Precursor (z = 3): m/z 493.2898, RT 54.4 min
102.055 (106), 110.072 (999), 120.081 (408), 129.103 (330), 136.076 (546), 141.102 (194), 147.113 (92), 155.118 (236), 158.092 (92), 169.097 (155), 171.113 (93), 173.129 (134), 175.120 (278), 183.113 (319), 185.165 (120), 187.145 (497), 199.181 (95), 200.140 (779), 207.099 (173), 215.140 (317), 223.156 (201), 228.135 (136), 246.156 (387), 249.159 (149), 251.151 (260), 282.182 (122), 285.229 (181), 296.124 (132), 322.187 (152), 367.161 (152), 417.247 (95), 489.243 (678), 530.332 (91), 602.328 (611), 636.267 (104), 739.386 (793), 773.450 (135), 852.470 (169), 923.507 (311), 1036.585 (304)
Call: NLTIIALHIGGEAR (near certain, 99%)
Chemical formula: C65H112N20O19; Monoisotopic mass: 1476.8413 Da; Bond coverage: 9 of 13; Protein: DUF6305 domain-containing protein (FUT82_07265, A0A0B7GP74); Measured neutral mass: 1476.848 Da; Order not fixed by the main ion series: N1-L2, T3-I4, G10-E12
What each peak is: y1 = 175.12; y2 = 246.16; y5 = 489.24; y6 = 602.33; y7 = 739.39; y8 = 852.47; y9 = 923.51; y10 = 1036.59; b2 = 228.14; y1-17 = 158.09; a2 = 200.14; internal IG = 171.11; internal LT-28 = 187.15; internal LT = 215.14; internal LH-28 = 223.16; internal LH = 251.15; internal ALH = 322.19; immonium E = 102.06; immonium H = 110.07

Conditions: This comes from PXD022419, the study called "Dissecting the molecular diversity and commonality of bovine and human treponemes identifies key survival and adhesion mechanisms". Recorded for this sample: material: cell pellet. Protease for the digest: trypsin. Acquisition instrument: Q Exactive.